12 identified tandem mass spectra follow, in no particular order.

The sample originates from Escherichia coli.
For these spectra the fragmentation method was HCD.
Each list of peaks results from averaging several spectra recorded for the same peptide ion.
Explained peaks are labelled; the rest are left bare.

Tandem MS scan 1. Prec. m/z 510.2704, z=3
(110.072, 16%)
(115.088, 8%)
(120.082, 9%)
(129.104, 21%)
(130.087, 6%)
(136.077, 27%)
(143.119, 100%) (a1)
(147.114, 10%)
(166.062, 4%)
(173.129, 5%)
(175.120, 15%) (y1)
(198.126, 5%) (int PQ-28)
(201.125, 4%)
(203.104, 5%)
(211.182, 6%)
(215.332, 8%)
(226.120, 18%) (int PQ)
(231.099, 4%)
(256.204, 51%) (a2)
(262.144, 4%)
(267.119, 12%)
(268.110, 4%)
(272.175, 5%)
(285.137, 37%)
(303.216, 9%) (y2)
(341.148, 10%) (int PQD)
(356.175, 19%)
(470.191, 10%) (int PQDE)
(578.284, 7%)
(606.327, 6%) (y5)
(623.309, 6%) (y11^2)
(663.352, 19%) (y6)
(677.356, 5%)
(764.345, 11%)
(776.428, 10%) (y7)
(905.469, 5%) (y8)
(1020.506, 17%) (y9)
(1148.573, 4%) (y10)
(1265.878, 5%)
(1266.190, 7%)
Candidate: [Carbamidomethyl]-IIPQDELGSSEKR
Assignment confidence: very high

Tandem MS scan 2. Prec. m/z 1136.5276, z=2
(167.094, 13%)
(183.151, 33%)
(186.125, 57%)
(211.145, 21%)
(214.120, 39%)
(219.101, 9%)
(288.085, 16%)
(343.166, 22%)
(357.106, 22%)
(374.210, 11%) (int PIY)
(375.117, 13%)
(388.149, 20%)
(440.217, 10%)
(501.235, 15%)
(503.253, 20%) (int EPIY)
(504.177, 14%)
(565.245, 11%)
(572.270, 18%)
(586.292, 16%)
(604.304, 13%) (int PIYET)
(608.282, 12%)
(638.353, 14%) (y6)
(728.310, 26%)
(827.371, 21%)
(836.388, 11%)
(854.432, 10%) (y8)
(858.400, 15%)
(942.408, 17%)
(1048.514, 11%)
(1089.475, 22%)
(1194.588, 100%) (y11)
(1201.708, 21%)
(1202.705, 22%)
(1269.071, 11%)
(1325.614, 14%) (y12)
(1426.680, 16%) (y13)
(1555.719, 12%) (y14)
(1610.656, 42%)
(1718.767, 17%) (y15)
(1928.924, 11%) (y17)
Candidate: [Carboxymethyl]-GVEPIYETMPGWSESTFGVK
Assignment confidence: high

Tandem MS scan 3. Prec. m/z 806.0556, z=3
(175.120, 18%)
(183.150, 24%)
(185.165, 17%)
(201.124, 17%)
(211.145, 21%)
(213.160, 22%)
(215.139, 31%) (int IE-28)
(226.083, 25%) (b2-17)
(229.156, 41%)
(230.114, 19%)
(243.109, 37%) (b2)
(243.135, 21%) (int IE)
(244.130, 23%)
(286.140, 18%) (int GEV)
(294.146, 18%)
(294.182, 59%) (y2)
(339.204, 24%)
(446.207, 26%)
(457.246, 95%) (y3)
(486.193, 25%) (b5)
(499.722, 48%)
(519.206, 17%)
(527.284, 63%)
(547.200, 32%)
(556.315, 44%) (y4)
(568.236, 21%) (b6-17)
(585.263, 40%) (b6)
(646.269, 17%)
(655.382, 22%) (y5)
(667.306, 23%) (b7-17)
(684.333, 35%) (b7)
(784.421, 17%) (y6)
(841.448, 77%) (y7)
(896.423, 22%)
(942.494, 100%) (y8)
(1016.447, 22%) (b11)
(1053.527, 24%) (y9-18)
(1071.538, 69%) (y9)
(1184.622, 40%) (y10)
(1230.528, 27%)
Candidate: NQDGAVVGCTALCIETGEVVYFK
Assignment confidence: very high

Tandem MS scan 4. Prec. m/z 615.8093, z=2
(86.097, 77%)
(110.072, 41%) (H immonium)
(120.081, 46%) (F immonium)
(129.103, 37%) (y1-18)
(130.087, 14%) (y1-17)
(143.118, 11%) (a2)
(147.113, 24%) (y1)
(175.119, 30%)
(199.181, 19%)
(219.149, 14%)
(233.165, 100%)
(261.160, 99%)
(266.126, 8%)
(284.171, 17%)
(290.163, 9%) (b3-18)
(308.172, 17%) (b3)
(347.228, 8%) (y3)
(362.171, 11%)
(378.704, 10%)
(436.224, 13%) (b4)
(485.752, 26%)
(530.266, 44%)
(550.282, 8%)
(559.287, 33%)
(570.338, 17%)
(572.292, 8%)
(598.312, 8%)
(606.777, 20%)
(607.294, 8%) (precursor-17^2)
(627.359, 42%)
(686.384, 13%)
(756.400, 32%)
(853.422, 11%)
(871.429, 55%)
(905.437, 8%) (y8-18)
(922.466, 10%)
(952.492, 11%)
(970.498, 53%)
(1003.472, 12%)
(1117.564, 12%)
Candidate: AVHQQ[Deamidated]FGDTVK
Assignment confidence: high
Other possibilities: AVHQ[Deamidated]QFGDTVK, very low
The peaks do not settle the modification site.

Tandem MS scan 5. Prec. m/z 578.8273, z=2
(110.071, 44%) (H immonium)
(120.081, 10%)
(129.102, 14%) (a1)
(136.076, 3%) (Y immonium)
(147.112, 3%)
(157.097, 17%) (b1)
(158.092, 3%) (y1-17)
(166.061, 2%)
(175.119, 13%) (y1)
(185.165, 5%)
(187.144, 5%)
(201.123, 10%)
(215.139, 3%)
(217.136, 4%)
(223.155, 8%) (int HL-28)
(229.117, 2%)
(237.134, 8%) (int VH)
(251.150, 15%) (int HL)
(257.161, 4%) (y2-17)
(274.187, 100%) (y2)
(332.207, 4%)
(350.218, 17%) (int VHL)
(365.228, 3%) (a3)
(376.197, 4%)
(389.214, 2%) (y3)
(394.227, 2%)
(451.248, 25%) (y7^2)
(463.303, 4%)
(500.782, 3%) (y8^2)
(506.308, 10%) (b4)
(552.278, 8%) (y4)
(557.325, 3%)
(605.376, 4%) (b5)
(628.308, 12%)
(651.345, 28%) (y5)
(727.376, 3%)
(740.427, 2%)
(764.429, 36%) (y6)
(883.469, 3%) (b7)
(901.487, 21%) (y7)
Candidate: [Carbamyl]-LVHLVYDVR
Assignment confidence: very high

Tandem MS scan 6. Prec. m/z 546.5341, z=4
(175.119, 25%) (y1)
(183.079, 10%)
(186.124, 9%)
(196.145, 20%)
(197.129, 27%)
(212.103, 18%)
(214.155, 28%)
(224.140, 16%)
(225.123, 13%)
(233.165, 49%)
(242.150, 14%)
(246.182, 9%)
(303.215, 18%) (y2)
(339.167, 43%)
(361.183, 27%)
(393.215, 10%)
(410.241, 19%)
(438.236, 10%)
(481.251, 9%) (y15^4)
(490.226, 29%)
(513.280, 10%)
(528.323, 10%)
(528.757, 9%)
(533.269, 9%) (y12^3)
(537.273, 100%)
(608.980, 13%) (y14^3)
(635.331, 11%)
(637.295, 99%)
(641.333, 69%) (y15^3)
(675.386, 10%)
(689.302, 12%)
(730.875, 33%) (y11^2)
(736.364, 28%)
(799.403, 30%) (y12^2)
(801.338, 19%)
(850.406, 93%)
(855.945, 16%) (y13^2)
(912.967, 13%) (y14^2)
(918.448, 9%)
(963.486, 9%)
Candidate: F[Deamidated]LPNLHSHRFWVESEKR
Assignment confidence: high

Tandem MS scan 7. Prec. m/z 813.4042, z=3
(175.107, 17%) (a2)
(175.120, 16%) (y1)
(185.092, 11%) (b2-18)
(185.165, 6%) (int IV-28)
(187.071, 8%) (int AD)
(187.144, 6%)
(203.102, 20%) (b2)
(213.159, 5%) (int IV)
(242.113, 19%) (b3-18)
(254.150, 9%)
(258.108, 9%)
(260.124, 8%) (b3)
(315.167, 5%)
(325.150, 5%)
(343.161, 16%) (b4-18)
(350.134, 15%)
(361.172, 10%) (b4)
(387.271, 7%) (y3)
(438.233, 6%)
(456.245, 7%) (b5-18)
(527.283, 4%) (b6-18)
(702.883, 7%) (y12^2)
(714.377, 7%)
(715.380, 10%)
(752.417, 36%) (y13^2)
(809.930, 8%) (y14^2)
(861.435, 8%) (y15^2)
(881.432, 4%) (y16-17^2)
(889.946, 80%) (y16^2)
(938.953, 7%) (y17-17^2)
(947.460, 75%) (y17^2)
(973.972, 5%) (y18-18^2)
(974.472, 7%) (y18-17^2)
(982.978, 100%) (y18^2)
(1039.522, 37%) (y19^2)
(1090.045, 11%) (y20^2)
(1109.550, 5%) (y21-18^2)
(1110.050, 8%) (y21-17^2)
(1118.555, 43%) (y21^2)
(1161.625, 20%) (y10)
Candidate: TTGTLADGCDVSRPGNLTYEIVR
Assignment confidence: very high

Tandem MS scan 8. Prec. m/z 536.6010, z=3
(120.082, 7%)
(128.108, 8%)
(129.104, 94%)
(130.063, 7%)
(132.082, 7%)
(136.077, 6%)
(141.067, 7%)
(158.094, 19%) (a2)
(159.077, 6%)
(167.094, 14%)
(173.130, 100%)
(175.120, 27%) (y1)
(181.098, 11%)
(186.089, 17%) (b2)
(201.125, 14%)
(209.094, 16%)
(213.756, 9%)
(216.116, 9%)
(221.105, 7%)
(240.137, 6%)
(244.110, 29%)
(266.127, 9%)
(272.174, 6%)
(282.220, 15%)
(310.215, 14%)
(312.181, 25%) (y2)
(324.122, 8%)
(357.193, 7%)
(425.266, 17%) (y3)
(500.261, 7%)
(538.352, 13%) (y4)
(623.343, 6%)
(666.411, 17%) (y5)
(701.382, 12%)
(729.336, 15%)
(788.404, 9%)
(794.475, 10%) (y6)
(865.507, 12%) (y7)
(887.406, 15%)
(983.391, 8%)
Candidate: [Carbamidomethyl]-AGQGDEQAQQLIHR
Assignment confidence: high

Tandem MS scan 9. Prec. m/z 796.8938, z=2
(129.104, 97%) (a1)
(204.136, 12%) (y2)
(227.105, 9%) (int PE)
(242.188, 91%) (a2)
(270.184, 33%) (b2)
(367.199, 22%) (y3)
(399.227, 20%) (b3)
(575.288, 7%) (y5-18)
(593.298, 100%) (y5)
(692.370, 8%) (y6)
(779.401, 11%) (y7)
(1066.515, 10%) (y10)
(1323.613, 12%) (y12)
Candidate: [Carbamidomethyl]-VLEQSAESVPEYGK
Assignment confidence: very high

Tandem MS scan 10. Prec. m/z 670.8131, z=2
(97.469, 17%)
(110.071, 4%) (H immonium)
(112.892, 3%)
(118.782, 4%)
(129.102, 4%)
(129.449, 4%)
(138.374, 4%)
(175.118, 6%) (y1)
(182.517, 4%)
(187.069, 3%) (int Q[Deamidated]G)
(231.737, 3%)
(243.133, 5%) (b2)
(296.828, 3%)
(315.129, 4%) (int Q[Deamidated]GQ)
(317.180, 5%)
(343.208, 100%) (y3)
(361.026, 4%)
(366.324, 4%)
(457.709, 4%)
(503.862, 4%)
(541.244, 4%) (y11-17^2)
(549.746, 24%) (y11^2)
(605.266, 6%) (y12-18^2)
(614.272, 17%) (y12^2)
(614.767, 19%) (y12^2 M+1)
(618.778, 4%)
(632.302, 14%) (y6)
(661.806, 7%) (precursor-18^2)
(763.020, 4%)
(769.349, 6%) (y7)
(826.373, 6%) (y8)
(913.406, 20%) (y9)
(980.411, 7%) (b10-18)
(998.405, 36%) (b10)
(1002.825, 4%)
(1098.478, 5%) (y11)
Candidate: IQ[Deamidated]GQSGHSSDPAR
Assignment confidence: very high

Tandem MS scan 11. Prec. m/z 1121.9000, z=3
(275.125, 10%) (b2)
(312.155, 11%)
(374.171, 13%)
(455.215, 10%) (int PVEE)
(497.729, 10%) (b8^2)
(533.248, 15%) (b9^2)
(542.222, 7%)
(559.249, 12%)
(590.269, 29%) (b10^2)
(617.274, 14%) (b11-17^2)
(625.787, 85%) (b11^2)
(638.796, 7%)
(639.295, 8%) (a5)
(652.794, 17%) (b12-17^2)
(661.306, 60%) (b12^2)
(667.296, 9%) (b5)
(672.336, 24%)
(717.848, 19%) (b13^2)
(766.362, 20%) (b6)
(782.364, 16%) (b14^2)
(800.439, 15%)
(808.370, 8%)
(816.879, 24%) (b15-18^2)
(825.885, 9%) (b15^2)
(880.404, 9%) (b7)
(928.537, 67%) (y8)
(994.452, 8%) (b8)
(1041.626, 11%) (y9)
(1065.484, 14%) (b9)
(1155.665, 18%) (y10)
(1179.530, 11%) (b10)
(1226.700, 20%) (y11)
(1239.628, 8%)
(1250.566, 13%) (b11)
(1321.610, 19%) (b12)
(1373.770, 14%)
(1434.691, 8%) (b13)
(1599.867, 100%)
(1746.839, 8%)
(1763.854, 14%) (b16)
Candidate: HHQTYVNNANAALESLPEF[Deamidated]ANLPVEELITK
Assignment confidence: very high

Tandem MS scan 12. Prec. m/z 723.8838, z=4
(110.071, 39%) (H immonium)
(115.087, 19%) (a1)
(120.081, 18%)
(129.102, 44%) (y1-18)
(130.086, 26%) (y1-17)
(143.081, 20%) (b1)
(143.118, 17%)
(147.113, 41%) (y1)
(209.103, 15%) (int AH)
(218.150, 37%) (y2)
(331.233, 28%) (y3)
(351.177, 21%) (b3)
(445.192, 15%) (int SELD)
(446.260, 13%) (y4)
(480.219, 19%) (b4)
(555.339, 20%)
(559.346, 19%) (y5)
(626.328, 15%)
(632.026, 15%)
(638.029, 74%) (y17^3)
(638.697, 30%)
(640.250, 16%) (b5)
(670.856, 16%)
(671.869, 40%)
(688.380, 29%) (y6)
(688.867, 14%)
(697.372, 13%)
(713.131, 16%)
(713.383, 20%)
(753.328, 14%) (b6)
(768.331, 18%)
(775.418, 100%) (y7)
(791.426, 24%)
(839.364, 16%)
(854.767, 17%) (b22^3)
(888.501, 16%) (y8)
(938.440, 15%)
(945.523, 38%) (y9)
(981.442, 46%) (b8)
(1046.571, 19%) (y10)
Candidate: [Carbamyl]-VAHEC[Carbamidomethyl]ILDIRPLKEETGISELDIAK
Assignment confidence: very high